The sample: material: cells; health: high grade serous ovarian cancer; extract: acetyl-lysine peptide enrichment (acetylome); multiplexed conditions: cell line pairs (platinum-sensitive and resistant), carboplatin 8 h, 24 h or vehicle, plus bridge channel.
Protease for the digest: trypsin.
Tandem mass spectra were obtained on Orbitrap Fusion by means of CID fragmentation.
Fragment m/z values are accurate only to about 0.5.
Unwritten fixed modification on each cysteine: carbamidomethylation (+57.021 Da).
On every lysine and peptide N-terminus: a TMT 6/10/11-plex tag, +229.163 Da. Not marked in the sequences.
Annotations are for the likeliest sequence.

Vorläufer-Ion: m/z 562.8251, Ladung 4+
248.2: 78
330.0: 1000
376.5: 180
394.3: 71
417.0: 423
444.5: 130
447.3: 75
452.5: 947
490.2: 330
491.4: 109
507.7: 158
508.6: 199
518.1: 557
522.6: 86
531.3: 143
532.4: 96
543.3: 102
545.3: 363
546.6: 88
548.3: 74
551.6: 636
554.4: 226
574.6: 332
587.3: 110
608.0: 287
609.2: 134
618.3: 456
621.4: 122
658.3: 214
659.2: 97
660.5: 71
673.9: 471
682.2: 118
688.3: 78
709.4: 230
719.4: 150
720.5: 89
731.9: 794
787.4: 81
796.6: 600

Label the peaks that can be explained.
* 490.2 = y_2 +NK
* 658.3 = y_4 +PA
* 787.4 = y_5 +E
* 394.3 = y_5^2+
* 551.6 = y_8^2+ +SQV
* 608.0 = y_9^2+ +L
* 719.4 = b_5
* 518.1 = b_8^2+ +LAM
* 574.6 = b_9^2+ +L
* 618.3 = b_10^2+ +S
* 682.2 = b_11^2+ +Q
* 543.3 = y_3-H2O
* 491.4 = y_2 isotope
* 659.2 = y_4 isotope
* 720.5 = b_5 isotope

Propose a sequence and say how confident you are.
TAAFVLAMLSQVEPANK
Estimated probability: 0.99
Other possibilities: -